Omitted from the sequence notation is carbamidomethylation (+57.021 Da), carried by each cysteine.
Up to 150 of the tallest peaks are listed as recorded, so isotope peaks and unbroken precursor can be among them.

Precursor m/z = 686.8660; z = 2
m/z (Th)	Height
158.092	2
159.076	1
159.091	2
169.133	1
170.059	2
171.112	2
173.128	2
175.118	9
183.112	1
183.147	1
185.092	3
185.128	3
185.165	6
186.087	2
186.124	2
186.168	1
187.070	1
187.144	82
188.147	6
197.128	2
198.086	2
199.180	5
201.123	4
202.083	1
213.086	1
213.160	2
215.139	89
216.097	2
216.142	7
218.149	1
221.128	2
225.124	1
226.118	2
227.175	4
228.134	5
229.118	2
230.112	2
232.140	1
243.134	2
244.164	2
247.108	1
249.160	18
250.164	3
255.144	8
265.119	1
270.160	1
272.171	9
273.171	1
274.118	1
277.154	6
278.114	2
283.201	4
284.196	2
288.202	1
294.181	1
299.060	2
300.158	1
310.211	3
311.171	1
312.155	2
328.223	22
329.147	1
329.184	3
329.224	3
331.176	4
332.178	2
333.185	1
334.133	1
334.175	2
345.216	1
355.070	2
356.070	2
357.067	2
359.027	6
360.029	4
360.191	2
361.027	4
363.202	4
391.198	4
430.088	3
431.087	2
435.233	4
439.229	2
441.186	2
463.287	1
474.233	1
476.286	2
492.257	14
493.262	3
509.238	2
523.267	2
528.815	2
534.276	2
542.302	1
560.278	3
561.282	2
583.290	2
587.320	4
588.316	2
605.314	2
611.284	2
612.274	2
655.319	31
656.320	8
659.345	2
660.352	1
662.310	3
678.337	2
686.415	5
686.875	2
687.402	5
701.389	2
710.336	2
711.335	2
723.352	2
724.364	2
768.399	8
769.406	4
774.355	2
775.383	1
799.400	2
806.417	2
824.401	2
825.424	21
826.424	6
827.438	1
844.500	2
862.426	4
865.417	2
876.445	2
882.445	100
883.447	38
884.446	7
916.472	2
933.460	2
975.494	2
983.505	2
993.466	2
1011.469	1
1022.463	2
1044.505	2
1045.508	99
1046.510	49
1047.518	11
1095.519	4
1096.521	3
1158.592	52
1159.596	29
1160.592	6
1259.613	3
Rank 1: TLLYGGIYGYPR 99%
Modifications: none
Chemical formula: C66H97N15O17
Calculated mass: 1371.7187 Da
Bonds covered: 10 of 11
Stretches of unproven order: T1-L2
Annotation: 175.118: y1 | 272.171: y2 | 435.233: y3 | 492.257: y4 | 655.319: y5 | 768.399: y6 | 825.424: y7 | 882.445: y8 | 1045.508: y9 | 1158.592: y10 | 215.139: b2 | 328.223: b3 | 158.092: y1-NH3 | 255.144: y2-NH3 | 865.417: y8-NH3 | 197.128: b2-H2O | 310.211: b3-H2O | 587.320: b6-H2O | 187.144: a2 | 171.112: GI internal | 199.180: LL-CO internal | 227.175: LL internal | 228.134: GGI internal | 249.160: LY-CO internal | 277.154: LY internal | 278.114: YGG internal | 334.175: LYG internal | 391.198: LYGG internal | 188.147: a2 13C | 216.142: b2 13C | 250.164: LY-CO internal 13C | 329.224: b3 13C | 493.262: y4 13C | 656.320: y5 13C | 769.406: y6 13C | 826.424: y7 13C | 883.447: y8 13C | 884.446: y8 13C2 | 1046.510: y9 13C | 1047.518: y9 13C2 | 1159.596: y10 13C | 1160.592: y10 13C2

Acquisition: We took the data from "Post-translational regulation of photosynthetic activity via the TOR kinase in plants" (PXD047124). The sample is from Nicotiana benthamiana. Recorded for this sample: material: leaf; treatment: biotin labelling; time: 30 min; extract: streptavidin enrichment of biotinylated proteins. Digestion enzyme: trypsin. Measured on Q Exactive (HCD).